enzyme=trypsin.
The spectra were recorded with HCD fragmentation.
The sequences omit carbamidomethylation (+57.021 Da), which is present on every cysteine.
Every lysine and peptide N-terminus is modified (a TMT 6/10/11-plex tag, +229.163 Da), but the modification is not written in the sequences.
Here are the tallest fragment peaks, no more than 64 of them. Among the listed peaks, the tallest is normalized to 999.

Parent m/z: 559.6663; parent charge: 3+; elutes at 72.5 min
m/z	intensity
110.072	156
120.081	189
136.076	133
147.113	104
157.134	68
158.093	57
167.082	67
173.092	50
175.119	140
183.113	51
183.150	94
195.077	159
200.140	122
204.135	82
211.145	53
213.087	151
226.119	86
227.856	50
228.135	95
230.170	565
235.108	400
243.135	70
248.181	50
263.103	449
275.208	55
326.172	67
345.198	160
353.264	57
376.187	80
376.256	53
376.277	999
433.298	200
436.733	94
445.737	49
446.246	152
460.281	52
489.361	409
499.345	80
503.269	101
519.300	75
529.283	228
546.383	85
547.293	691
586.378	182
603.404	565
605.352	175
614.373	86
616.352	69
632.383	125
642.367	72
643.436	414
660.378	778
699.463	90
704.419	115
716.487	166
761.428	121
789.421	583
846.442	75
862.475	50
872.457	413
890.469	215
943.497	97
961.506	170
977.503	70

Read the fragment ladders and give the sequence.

Neutral mass 1675.977 Da (precursor m/z 559.6663, 3+).

For the y series, read from the C-terminus and start from water plus a proton (19.018):
y1 376.277: +357.259 = K(+229.16)
y2 489.361: +113.084 = L/I
y3 603.404: +114.043 = N
y4 716.487: +113.083 = L/I
The gap from the last y ion to the whole peptide (MH+) is 960.50, which corresponds to an open gap

Here is the b series, read from the N-terminus and starting from a proton (1.007):
b1 345.198: +344.191 = D with the terminal +229.16
b2 446.246: +101.048 = T
b3 547.293: +101.047 = T
b4 660.378: +113.085 = L/I
b5 789.421: +129.043 = E
b6 890.469: +101.048 = T
b7 961.506: +71.037 = A

matched_peptide = DTTLETALNIK; calculated_mass = 1675.976 Da. These steps cannot tell L from I.

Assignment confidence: 0.99
Marked peaks:
173.092  internal TA
200.140  internal LN-CO
228.135  internal LN
230.170  cleaved tag
243.135  internal LE
345.198  b1
376.277  y1
446.246  b2
489.361  y2
519.300  a3
529.283  b3-H2O
547.293  b3
586.378  y3-NH3
603.404  y3
632.383  a4
642.367  b4-H2O
660.378  b4
699.463  y4-NH3
716.487  y4
761.428  a5
789.421  b5
862.475  a6
872.457  b6-H2O
890.469  b6
943.497  b7-H2O
961.506  b7